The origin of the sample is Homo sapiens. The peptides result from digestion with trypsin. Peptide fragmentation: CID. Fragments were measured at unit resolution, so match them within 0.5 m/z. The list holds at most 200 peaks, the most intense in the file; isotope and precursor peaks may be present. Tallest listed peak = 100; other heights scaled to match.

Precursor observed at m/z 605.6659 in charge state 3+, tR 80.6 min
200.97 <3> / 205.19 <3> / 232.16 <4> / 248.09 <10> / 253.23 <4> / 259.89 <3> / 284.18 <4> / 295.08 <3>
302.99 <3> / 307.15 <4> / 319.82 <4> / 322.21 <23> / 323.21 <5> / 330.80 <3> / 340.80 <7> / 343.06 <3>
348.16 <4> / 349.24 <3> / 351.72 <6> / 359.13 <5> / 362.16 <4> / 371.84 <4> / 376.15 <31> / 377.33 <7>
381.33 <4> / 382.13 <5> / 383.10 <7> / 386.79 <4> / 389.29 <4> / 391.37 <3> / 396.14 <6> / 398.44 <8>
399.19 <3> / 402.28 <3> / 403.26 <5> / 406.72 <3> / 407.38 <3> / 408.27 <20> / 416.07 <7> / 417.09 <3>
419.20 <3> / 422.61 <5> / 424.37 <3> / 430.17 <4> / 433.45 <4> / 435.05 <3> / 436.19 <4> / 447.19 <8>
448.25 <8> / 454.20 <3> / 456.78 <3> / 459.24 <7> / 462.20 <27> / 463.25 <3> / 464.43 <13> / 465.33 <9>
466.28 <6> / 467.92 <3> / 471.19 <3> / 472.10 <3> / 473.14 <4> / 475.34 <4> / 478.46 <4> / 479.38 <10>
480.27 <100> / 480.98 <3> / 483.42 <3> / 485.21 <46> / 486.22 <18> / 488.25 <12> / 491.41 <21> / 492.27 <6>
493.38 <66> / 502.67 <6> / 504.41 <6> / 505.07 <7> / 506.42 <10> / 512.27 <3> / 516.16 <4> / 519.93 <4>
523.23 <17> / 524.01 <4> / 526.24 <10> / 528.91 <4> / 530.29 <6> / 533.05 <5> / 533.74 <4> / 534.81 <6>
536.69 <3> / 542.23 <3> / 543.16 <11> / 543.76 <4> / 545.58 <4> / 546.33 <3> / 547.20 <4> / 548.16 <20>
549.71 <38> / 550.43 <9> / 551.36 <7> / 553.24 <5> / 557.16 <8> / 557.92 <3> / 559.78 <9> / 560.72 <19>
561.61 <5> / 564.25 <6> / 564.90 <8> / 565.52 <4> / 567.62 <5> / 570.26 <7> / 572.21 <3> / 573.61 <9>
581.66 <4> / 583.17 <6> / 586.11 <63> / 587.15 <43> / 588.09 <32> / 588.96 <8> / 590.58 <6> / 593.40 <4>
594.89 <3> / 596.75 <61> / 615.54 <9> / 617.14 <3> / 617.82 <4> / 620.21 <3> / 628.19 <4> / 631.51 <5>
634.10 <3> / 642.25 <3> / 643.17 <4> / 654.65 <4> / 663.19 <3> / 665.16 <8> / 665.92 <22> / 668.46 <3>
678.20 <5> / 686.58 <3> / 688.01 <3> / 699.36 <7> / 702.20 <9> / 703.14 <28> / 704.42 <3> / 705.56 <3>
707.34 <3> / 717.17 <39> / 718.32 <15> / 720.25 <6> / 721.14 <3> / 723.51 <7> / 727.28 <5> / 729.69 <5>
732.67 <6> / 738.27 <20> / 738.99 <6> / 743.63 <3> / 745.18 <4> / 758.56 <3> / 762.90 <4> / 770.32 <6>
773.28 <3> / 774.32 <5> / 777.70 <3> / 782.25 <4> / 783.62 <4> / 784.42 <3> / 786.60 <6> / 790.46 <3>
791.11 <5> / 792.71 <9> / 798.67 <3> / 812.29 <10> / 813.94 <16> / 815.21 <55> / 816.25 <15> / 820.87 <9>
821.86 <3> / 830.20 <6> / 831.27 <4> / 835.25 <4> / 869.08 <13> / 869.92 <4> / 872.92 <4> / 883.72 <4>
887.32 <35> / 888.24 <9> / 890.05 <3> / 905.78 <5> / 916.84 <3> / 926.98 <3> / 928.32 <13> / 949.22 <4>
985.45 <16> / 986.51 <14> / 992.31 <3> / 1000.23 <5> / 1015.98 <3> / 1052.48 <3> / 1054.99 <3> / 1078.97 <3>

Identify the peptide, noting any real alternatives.
(+229.16)-WNTALIGLMTYFR (confidence 0.99)

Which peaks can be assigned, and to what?
y2	322.21
y3	485.21
y4	586.11
y5	717.17
y7	887.32
y9++	557.16
b4	702.20
b5	815.21
b6	928.32
b7	985.45
b7++	493.38
b8++	549.71
b9++	615.54
b10++	665.92
b12++	820.87
b11-H2O++	738.27
y3 13C	486.22
y5 13C	718.32
b5 13C	816.25
y7 13C	888.24

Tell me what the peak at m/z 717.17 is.
Identity of m/z 717.17: y5 - the last 5 residues (MTYFR), charge 1+.

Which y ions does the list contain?
y2, y3, y4, y5, y7 and y9.